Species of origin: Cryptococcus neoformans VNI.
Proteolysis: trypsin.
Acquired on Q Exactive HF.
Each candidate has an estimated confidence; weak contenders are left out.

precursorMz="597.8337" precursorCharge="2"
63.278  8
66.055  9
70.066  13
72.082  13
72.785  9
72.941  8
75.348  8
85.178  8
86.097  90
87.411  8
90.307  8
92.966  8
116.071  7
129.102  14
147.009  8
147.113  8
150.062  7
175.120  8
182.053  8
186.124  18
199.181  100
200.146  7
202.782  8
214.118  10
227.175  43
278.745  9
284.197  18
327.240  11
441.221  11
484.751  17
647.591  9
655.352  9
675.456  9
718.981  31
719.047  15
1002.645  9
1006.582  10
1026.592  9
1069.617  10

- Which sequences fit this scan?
  IIGAANTLEHR - 98%

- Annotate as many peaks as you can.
  imm(L/I): 86.097
y1: 175.120
a2: 199.181
b2: 227.175
b3: 284.197
y3: 441.221
y9++: 484.751
y5: 655.352

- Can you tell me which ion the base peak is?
  The ion a2 accounts for m/z 199.181: the first 2 residues (II), charge 1+, minus CO.

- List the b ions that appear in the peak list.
  b2 and b3.

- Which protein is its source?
  Inorganic pyrophosphatase (CNAG_02545, J9VM09), residues 29 to 39.